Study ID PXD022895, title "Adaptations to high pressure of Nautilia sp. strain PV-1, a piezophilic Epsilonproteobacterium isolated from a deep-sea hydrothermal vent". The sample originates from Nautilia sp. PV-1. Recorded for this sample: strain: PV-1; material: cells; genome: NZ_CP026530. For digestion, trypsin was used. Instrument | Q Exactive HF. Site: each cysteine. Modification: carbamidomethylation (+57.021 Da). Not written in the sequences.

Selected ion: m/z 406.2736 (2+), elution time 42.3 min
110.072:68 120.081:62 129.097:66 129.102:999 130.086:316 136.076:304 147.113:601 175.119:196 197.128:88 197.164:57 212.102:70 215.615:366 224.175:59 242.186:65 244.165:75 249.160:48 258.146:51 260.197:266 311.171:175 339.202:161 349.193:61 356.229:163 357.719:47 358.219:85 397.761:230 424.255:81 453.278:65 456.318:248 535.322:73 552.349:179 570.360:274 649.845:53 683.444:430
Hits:
#1 KLNPVLK 99%
Modifications: none; Molecular formula: C38H70N10O9; Calculated monoisotopic mass: 810.5327 Da; Cleavages seen: 6 of 6; Protein match: Transaldolase (tal, B9LA49); Observed mass: 810.533 Da; Stretches of unproven order: none
Peak identities: y1 = 147.113, y2 = 260.197, y4 = 456.318, y5 = 570.360, y6 = 683.444, b2 = 242.186, b3 = 356.229, b4 = 453.278, b5 = 552.349, y1-H2O = 129.102, y1-NH3 = 130.086, b2-H2O = 224.175, b3-NH3 = 339.202, b5-NH3 = 535.322, parent-NH3²⁺ = 397.761, int. PV = 197.128, int. NP = 212.102, int. NPV = 311.171, int. LNPV = 424.255